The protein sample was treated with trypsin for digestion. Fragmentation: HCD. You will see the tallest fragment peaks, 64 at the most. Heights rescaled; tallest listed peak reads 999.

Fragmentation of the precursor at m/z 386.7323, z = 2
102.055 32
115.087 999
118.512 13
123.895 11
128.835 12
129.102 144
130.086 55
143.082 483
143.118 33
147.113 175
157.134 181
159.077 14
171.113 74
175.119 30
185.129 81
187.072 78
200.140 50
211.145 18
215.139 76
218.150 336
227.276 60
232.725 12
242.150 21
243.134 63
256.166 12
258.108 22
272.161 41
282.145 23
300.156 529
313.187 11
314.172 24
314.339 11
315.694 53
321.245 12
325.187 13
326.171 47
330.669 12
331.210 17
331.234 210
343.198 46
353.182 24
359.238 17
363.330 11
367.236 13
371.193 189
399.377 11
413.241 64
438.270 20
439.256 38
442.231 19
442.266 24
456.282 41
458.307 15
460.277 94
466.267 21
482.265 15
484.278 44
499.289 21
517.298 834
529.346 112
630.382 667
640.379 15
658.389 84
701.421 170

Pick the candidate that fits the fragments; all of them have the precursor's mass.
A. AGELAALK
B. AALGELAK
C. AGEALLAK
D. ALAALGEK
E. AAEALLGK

B.

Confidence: very high
Peak annotations: imm(E) (102.055); a2 (115.087); y1-H2O (129.102); y1-NH3 (130.086); b2 (143.082); internal-LG-CO (143.118); y1 (147.113); internal-AL-CO (157.134); internal-GE-CO (159.077); internal-LG (171.113); internal-AL (185.129); internal-GE (187.072); y2-H2O (200.140); internal-EL-CO (215.139); y2 (218.150); internal-ALG (242.150); internal-EL (243.134); b3 (256.166); internal-LGE-H2O (282.145); internal-LGE (300.156); b4 (313.187); internal-ELA (314.172); y6++ (315.694); y3 (331.234); internal-ALGE (371.193); internal-LGEL (413.241); b5 (442.231); y4-H2O (442.266); y4 (460.277); y5-H2O (499.289); y5 (517.298); y6 (630.382); y7 (701.421)